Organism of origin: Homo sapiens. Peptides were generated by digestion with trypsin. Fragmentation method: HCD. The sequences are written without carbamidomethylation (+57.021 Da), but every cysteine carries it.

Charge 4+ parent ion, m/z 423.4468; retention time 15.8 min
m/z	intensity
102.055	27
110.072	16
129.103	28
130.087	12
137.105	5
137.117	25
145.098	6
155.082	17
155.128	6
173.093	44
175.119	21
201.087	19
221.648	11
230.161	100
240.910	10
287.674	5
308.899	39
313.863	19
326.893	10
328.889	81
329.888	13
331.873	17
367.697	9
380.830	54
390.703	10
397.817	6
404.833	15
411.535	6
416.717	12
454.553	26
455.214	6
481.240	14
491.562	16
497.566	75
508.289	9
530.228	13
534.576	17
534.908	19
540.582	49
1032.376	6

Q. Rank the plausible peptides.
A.
- AEEERDEEEDKRR (99%)

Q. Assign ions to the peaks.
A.
ion	m/z
Imm-E	102.055
a2	173.093
y1	175.119
b2	201.087
y3-NH3++	221.648
y3++	230.161
y4++	287.674
y9+++	411.535
y6++	416.717
y10+++	454.553
y7++	481.240
y11+++	497.566
y12+++	540.582

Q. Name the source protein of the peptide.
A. Band 4.1-like protein 3 (EPB41L3, Q9Y2J2), residues 474 to 486.

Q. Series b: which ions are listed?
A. b2.

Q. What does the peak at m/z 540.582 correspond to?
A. The signal at m/z 540.582 is annotated y12+++: the last 12 residues (EEERDEEEDKRR), charge 3+.